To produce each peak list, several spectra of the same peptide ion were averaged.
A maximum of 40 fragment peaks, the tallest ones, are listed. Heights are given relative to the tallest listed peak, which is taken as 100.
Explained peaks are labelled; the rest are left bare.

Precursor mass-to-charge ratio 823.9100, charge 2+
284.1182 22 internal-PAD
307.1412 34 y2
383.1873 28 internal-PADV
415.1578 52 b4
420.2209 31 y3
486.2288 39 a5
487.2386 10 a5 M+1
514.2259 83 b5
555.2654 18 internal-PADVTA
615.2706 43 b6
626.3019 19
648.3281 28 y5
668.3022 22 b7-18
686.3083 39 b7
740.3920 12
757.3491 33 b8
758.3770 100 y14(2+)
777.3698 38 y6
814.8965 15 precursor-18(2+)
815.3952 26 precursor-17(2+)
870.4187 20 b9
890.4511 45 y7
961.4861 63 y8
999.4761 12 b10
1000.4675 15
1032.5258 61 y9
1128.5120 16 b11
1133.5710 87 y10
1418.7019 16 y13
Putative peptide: MPADVTAALEEVIC(cam)K - secure, 99%
Modified residues: carbamidomethylation on C14; Chemical formula: C70H119N17O24S2; Monoisotopic mass: 1645.8055 Da

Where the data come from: The sample is from Zea mays. Peptide fragmentation: CID.